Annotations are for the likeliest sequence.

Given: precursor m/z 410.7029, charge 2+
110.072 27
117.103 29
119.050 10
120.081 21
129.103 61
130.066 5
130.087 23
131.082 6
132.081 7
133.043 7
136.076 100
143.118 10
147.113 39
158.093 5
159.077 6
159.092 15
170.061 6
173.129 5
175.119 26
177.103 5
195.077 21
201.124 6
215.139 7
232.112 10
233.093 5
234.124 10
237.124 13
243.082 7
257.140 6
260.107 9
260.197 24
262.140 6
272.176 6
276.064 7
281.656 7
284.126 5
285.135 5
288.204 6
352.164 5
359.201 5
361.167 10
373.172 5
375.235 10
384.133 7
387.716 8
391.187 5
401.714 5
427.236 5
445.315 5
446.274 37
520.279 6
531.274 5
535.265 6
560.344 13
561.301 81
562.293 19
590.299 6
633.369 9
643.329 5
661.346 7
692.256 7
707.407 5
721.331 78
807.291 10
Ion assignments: 175.119 [y1], 288.204 [y2], 375.235 [y3], 446.274 [y4], 561.301 [y5], 721.331 [y6], 361.167 [y6++], 260.107 [b2], 158.093 [y1-NH3], 352.164 [y6-H2O++], 232.112 [a2], 133.043 [imm(C(cam))]
Suggested sequence: VC(+57.02)DASIR
How sure: 99%
Molecular formula: C32H57N11O12S | Explained intensity: 30% | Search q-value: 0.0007 | Protein: Serine/threonine-protein kinase TOR (mtor, A0A8M1NB07) | Neutral mass: 819.391 Da | Residues whose order the peaks leave open: none

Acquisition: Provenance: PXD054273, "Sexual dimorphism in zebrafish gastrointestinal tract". Source species: Danio rerio. The sample: material: gastrointestinal tract. Digestion was done with trypsin. Spectra were acquired by HCD fragmentation; the instrument was Q Exactive HF.